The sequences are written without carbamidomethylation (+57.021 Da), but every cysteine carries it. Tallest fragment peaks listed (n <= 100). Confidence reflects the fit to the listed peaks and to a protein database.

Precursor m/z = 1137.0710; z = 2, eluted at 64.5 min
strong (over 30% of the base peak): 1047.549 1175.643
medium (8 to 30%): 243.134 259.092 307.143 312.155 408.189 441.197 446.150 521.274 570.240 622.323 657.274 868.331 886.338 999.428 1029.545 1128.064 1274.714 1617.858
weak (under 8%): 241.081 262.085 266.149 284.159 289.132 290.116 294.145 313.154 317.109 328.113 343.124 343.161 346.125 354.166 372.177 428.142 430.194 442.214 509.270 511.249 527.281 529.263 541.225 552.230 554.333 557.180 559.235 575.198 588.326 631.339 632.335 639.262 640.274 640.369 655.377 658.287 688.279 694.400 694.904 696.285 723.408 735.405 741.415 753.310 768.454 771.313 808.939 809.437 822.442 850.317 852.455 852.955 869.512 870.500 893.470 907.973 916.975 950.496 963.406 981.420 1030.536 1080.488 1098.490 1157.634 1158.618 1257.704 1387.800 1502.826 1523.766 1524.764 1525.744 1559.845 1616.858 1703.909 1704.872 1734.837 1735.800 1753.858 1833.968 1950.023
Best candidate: (-17.03)-QSLEESGGDLVKPGASLTLTCK (very strong)
PTMs: cyclisation to pyroglutamate on the N-terminus
Monoisotopic mass: 2272.1257 Da
Mass error: +0.8 ppm
Matched intensity: 78%
Bonds covered: 18 of 21
Ion assignments: 241.081 -> internal EE-H2O; 243.134 -> internal LE; 259.092 -> internal EE; 262.085 -> internal TC; 284.159 -> a3; 289.132 -> y2-H2O; 290.116 -> y2-NH3; 294.145 -> b3-H2O; 307.143 -> y2; 312.155 -> b3; 317.109 -> internal SGGD; 328.113 -> internal EES-H2O; 343.161 -> internal GGDL; 346.125 -> internal EES; 354.166 -> internal LEE-H2O; 372.177 -> internal LEE; 408.189 -> y3; 441.197 -> b4; 521.274 -> y4; 527.281 -> internal PGASLT; 552.230 -> b5-H2O; 570.240 -> b5; 588.326 -> y11++; 622.323 -> y5; 639.262 -> b6-H2O; 657.274 -> b6; 694.400 -> y13++; 696.285 -> b7-H2O; 735.405 -> y6; 753.310 -> b8-H2O; 771.313 -> b8; 808.939 -> y16++; 809.437 -> y16++ M+1; 822.442 -> y7; 852.455 -> y17++; 852.955 -> y17++ M+1; 868.331 -> b9-H2O; 886.338 -> b9; 893.470 -> y8; 907.973 -> y18-H2O++; 916.975 -> y18++; 950.496 -> y9; 981.420 -> b10-H2O; 999.428 -> b10; 1029.545 -> y10-H2O; 1047.549 -> y10; 1080.488 -> b11-H2O; 1098.490 -> b11; 1128.064 -> precursor-H2O++; 1157.634 -> y11-H2O; 1158.618 -> y11-NH3; 1175.643 -> y11; 1274.714 -> y12; 1387.800 -> y13; 1502.826 -> y14; 1559.845 -> y15; 1616.858 -> y16; 1617.858 -> y16 M+1; 1703.909 -> y17; 1734.837 -> b18-H2O

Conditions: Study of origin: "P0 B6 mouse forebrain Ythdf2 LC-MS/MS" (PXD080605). Forebrain lysate co-immunoprecipitated with Ythdf2 antibody or IgG on Protein A/G Dynabeads; SDS-PAGE, in-gel reduction, alkylation and trypsin/Lys-C digestion; C18 cleanup; nanoLC (PepMap C18, 50 cm) on a Q Exactive Plus. Conditions of this sample: organism: Mus musculus; strain: C57BL/6; material: forebrain; time: postnatal day 0; genotype: wild type; treatment: IgG control pull-down; extract: co-immunoprecipitation, in-gel digest. Protease for the digest: trypsin. Measured on Q Exactive Plus (HCD).